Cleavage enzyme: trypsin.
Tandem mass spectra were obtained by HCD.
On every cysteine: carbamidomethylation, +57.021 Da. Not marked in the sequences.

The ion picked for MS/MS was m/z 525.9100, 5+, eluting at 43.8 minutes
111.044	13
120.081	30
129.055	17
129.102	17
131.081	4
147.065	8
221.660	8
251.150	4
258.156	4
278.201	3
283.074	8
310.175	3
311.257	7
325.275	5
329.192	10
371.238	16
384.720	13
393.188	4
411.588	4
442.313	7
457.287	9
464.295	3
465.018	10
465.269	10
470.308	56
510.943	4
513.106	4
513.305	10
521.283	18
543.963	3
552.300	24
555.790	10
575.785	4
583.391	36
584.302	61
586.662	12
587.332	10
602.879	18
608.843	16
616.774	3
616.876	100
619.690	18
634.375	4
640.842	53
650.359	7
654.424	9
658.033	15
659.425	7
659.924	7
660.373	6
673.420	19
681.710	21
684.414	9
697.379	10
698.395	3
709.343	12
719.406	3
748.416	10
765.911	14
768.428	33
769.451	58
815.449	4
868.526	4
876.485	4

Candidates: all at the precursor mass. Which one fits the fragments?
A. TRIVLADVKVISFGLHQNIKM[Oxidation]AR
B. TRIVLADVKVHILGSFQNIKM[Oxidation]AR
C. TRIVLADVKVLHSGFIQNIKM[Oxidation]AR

Which one? B, TRIVLADVKVHILGSFQNIKM[Oxidation]AR.

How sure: 90%
Peak assignments: 120.081 Imm-F, 251.150 internal-HI, 258.156 b2, 329.192 y3-CH4SO, 371.238 b3, 393.188 y3, 411.588 b11³⁺, 442.313 a4, 457.287 y4-CH4SO, 464.295 internal-VKVH, 470.308 b4, 510.943 y13³⁺, 513.106 precursor-CH4SO⁵⁺, 513.305 precursor-CH4SO⁵⁺+i, 521.283 y4, 543.963 y14³⁺, 552.300 y10-CH4SO²⁺, 555.790 y9²⁺, 575.785 y10-NH3²⁺, 583.391 b5, 584.302 y10²⁺, 586.662 y15³⁺, 608.843 y11-CH4SO²⁺, 616.876 b11²⁺, 619.690 y16³⁺, 634.375 y5, 640.842 y11²⁺, 654.424 b6, 658.033 y17³⁺, 673.420 b12²⁺, 681.710 y18³⁺, 684.414 y6-CH4SO, 697.379 y12²⁺, 719.406 y19³⁺, 748.416 y6, 765.911 y13²⁺, 769.451 b7, 815.449 y14²⁺, 868.526 b8, 876.485 y7